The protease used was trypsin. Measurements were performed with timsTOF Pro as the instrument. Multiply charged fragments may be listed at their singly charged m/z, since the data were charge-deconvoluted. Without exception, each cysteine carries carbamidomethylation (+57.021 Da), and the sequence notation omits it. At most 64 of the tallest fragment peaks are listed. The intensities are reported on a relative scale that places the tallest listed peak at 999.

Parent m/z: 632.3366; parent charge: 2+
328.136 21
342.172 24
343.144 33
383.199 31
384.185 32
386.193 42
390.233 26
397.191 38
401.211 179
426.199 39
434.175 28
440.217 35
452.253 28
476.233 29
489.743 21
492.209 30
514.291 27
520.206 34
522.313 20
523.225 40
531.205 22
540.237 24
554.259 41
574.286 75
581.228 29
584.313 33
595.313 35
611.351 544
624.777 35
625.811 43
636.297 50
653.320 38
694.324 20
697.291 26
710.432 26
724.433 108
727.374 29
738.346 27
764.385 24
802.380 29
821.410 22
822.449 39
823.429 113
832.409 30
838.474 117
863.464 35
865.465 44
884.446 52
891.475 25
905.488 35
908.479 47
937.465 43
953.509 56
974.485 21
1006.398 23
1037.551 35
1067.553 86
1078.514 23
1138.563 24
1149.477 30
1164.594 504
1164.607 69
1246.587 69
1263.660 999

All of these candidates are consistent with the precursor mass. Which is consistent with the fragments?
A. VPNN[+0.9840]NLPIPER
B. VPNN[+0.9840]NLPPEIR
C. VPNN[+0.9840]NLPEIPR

Candidate A: VPNN[+0.9840]NLPIPER. b and y ions with a match: 12 for A, 10 for B and 10 for C.

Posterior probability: 95%
Fragment assignments:
ion	m/z
precursor	1263.660
y5	611.351
y3	401.211
y7	838.474
y6	724.433
y9	1067.553
y10-NH3++	574.286
y10	1164.607
y8	953.509
b6-NH3	636.297
int(PNN[+0.9840]NL)	554.259
b5-NH3	523.225
b4	426.199
b6	653.320
int(N[+0.9840]NLP)	440.217
b8	863.464
y3-NH3	384.185
y3-H2O	383.199
y4	514.291
b5	540.237